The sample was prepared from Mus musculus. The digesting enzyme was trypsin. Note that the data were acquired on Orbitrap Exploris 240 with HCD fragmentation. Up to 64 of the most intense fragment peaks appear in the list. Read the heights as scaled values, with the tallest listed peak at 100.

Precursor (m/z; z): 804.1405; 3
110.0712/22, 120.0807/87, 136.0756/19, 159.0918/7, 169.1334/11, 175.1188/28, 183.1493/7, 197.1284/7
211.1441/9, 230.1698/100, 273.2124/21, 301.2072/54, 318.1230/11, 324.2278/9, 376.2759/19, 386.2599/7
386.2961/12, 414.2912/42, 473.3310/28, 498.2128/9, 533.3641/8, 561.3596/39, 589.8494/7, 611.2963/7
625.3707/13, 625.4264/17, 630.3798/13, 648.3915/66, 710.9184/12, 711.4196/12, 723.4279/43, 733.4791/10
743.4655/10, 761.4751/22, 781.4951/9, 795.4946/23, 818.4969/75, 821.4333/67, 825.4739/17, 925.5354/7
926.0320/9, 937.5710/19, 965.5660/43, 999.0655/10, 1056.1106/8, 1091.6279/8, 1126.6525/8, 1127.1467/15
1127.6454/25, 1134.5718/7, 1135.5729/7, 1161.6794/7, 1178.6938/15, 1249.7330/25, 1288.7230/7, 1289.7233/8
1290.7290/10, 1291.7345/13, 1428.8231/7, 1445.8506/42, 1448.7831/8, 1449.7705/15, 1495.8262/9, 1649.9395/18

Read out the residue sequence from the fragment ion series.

The precursor m/z of 804.1405 at charge 3+ translates to a neutral mass of 2409.400 Da.

y series, C-terminal end first, starting from the mass of water plus a proton (19.018):
y1 175.1188: +156.1010 = R
y3 498.2128: +323.0940 = tentatively C(+57.02) + Y, order unknown
y4 611.2963: +113.0835 = L/I
y6 821.4333: +210.1370 = tentatively L/I + P, order unknown
y7 1178.6938: +357.2605 = K(+229.16)
y8 1249.7330: +71.0392 = A
y10 1445.8506: +196.1176 = tentatively P + V, order unknown
y12 1649.9395: +204.0889 = tentatively F + G, order unknown
Final y -> MH+: 760.47 = residues left unassigned

b ladder, read from the N-terminal end, beginning with a proton (1.007):
b1 301.2072: +300.1999 = A with the terminal +229.16
b2 414.2912: +113.0840 = L/I
b3 561.3596: +147.0684 = F
b4 648.3915: +87.0319 = S
b5 761.4751: +113.0836 = L/I
b6 818.4969: +57.0218 = G
b7 965.5660: +147.0691 = F
b9 1161.6794: +196.1134 = tentatively P + V, order unknown

So far the sequence reads (tmt)-ALFSLGF<gap 196.1134>AK(tmt)<gap 210.1370>L<gap 323.0940>R, with masses in place of the unread parts. Read L as L or I.

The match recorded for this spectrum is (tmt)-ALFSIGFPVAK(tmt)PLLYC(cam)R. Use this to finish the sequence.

196.1134 Da is PV, whose residues add up to 196.121.
210.1370 Da is PL, whose residues add up to 210.137.
323.0940 Da is YC(cam), whose residues add up to 323.094.
Whole peptide: calculated 2409.401 Da, measured 2409.400.

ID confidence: near certain, 99%
Fragment ions: 230.1698: cleaved tag; 120.0807: F immonium; 818.4969: b6; 821.4333: y6; 648.3915: b4; 301.2072: b1; 965.5660: b7; 723.4279: y10^2; 414.2912: b2; 1445.8506: y10; 561.3596: b3; 175.1188: y1; 1249.7330: y8; 795.4946: b11^2; 761.4751: b5; 273.2124: a1; 136.0756: Y immonium; 937.5710: a7; 1649.9395: y12; 625.4264: int PVAK(tmt); 825.4739: y12^2; 1178.6938: y7; 630.3798: b4-H2O; 625.3707: y8^2; 386.2961: a2; 169.1334: int PV-CO; 318.1230: y2-NH3; 733.4791: a5; 743.4655: b5-H2O; 999.0655: y15^2; 926.0320: y14^2 13C; 324.2278: int PLL; 211.1441: int PL; 498.2128: y3; 533.3641: a3; 197.1284: int PV; 589.8494: y7^2; 1161.6794: b9; 611.2963: y4; 925.5354: y14^2; 183.1493: int PL-CO; 1428.8231: y10-NH3